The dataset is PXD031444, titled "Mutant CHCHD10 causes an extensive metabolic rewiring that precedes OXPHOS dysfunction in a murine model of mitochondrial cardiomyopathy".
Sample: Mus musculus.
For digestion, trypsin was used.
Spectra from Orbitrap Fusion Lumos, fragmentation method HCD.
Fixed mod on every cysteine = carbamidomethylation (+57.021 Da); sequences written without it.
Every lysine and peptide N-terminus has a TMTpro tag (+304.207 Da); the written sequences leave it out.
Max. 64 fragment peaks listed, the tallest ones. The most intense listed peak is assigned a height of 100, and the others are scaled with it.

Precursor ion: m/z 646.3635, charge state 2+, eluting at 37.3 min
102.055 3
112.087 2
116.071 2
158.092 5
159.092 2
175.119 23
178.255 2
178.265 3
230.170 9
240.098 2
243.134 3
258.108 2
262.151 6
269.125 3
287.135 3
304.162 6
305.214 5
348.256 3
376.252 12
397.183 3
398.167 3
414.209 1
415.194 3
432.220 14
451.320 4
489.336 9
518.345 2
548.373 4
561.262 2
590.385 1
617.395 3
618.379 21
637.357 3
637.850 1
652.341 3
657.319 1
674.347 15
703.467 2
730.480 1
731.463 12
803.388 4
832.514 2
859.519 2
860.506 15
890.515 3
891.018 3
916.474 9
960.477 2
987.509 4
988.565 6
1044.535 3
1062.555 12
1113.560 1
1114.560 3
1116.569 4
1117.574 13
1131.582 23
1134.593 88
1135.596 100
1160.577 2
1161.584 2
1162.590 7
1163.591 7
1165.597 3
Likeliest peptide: ALELEQER
Conf.: almost certain
Runners-up: -
Modified residues: only the fixed ones
Elemental formula: C49[13C]7H95N13[15N]2O19
Explained intensity: 35%
Backbone bonds with an ion: 7 of 7
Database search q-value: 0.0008
Precursor neutral mass: 1290.712 Da
Residues whose order the peaks leave open: none
Annotated peaks: 102.055 = immonium E | 112.087 = immonium R-NH3 | 158.092 = y1-NH3 | 175.119 = y1 | 287.135 = y2-NH3 | 304.162 = y2 | 305.214 = tag ion | 348.256 = a1 | 376.252 = b1 | 414.209 = y3-H2O | 415.194 = y3-NH3 | 432.220 = y3 | 489.336 = b2 | 561.262 = y4 | 590.385 = a3 | 618.379 = b3 | 637.357 = parent-H2O 2+ | 637.850 = parent-NH3 2+ | 657.319 = y5-NH3 | 674.347 = y5 | 703.467 = a4 | 731.463 = b4 | 803.388 = y6 | 832.514 = a5 | 860.506 = b5 | 916.474 = y7 | 988.565 = b6